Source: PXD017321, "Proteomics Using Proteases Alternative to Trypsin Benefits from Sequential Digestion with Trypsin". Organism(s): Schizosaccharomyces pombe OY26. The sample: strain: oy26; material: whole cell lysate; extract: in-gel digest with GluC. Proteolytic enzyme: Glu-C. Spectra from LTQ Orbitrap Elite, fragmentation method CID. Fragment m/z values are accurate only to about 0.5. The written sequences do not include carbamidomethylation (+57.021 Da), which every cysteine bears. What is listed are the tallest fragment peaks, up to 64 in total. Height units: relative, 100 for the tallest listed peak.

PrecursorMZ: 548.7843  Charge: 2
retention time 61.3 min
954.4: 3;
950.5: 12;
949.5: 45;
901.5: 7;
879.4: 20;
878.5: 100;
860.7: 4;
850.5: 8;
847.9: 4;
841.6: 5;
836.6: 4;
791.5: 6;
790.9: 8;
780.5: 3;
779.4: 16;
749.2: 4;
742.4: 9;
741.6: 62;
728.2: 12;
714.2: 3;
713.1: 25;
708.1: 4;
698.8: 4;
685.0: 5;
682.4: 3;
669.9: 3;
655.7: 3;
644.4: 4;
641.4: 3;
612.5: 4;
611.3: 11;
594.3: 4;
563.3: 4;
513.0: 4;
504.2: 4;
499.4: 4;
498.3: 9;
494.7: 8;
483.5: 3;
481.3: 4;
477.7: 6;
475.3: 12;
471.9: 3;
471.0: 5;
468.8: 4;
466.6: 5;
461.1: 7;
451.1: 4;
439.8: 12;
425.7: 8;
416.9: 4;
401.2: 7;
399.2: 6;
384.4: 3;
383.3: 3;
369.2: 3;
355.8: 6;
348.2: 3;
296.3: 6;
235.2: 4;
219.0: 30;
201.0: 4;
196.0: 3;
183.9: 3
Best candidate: AALLSHDAVAE, confident
Modifications: none
Chemical formula: C47H77N13O17
Calculated monoisotopic mass: 1095.5560 Da
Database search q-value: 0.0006
Protein's organism: Schizosaccharomyces pombe
Assignments: y2 219.0 | y5 504.2 | y7 728.2 | y9 954.4 | b4 369.2 | b8 779.4 | b9 878.5 | b9++ 439.8 | b10 949.5 | b10++ 475.3 | a9 850.5 | b8 iso1 780.5 | b9 iso1 879.4 | b10 iso1 950.5